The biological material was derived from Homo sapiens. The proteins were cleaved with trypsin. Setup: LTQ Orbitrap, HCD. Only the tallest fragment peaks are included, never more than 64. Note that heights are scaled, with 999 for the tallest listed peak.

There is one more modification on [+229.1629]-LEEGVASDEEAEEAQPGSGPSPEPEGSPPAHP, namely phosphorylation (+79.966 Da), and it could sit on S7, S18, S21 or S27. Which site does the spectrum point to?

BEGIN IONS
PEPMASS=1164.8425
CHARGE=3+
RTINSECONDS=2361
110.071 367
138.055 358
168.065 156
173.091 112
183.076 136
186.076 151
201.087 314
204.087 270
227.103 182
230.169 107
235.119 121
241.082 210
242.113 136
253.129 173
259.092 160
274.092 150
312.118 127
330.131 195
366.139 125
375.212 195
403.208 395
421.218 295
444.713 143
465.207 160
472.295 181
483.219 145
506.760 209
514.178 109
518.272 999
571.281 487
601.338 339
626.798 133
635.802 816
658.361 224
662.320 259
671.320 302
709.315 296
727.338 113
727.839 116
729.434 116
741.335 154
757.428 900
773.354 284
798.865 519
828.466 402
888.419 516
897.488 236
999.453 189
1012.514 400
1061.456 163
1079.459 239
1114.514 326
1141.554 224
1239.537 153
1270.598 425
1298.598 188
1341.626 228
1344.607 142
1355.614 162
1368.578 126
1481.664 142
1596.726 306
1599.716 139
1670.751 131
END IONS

Fits S7, not S18: y17++ at 798.865, b9 at 1239.537 and y17 at 1596.726. Localization to S7 is in line with y17++ at 798.865, y13 at 1298.598 and y17 at 1596.726; localization to S21 is not. The site that agrees with y17++ at 798.865, y9 at 888.419 and y11 at 1114.514 is S7 and not S27. It is on S7, making the peptide [+229.1629]-LEEGVAS[+79.9663]DEEAEEAQPGSGPSPEPEGSPPAHP.

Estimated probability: 99%
Assignments: 110.07 imm. H | 173.09 int(EA-CO) | 183.08 int(EA-H2O) | 201.09 int(EA) | 227.10 int(PE) | 230.17 cleaved tag | 235.12 y2-H2O | 241.08 int(EE-H2O) | 242.11 int(PGS) | 253.13 y2 | 259.09 int(EE) | 312.12 int(EEA-H2O) | 330.13 int(EEA) | 403.21 y4-H2O | 421.22 y4 | 444.71 y9++ | 472.30 b2 | 483.22 int(PGSGPS) | 518.27 y5 | 601.34 b3 | 658.36 b4 | 662.32 y7 | 729.43 a5 | 741.34 y16-H2O++ | 757.43 b5 | 773.35 y8-H2O | 798.87 y17++ | 828.47 b6 | 888.42 y9 | 897.49 b7-H3PO4 | 999.45 y10-H2O | 1012.51 b8-H3PO4 | 1114.51 y11 | 1141.55 b9-H3PO4 | 1239.54 b9 | 1270.60 b10-H3PO4 | 1298.60 y13 | 1341.63 b11-H3PO4 | 1355.61 y14 | 1368.58 b10 | 1481.66 y16-H2O | 1596.73 y17 | 1599.72 b13-H3PO4 | 1670.75 b14-H3PO4